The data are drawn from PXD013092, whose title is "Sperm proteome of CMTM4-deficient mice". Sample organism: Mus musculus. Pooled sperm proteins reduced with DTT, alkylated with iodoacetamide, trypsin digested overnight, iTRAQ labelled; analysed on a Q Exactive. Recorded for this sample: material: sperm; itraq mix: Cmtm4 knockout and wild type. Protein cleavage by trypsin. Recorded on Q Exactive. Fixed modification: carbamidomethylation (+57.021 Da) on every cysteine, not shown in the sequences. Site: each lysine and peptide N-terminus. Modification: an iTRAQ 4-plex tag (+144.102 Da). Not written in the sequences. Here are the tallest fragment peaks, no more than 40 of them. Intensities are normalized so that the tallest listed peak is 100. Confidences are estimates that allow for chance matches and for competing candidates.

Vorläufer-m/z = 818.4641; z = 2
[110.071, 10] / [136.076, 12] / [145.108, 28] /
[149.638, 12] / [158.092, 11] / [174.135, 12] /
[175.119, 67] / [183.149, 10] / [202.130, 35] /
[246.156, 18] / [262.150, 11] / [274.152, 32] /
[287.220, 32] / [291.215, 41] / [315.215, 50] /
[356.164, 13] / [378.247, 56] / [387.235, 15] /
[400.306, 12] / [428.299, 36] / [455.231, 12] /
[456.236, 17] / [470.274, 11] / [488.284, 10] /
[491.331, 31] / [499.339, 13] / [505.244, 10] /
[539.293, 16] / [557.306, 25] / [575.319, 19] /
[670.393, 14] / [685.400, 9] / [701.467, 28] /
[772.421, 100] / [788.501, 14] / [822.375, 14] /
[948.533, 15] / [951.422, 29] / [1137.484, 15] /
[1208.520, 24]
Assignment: ELTSICSPIISK
Confidence: 99%
Runners-up: none
Error: -1.2 ppm
Bonds covered: 10 of 11
Source protein: Heat shock 70 kDa protein 4 (Hspa4, Q61316)
Protein positions: 775-786
Order not shown by the fragments: P8-I9
Explained peaks:
[110.071, 10] (n/a) / [136.076, 12] (n/a) / [145.108, 28] (whole tag) /
[149.638, 12] (n/a) / [158.092, 11] (n/a) / [174.135, 12] (n/a) /
[175.119, 67] (n/a) / [183.149, 10] (n/a) / [202.130, 35] (n/a) /
[246.156, 18] (a1) / [262.150, 11] (n/a) / [274.152, 32] (b1) /
[287.220, 32] (n/a) / [291.215, 41] (y1) / [315.215, 50] (n/a) /
[356.164, 13] (n/a) / [378.247, 56] (y2) / [387.235, 15] (b2) /
[400.306, 12] (n/a) / [428.299, 36] (n/a) / [455.231, 12] (n/a) /
[456.236, 17] (n/a) / [470.274, 11] (b3-H2O) / [488.284, 10] (b3) /
[491.331, 31] (y3) / [499.339, 13] (n/a) / [505.244, 10] (n/a) /
[539.293, 16] (n/a) / [557.306, 25] (b4-H2O) / [575.319, 19] (b4) /
[670.393, 14] (b5-H2O) / [685.400, 9] (n/a) / [701.467, 28] (y5) /
[772.421, 100] (n/a) / [788.501, 14] (y6) / [822.375, 14] (n/a) /
[948.533, 15] (y7) / [951.422, 29] (n/a) / [1137.484, 15] (n/a) /
[1208.520, 24] (n/a)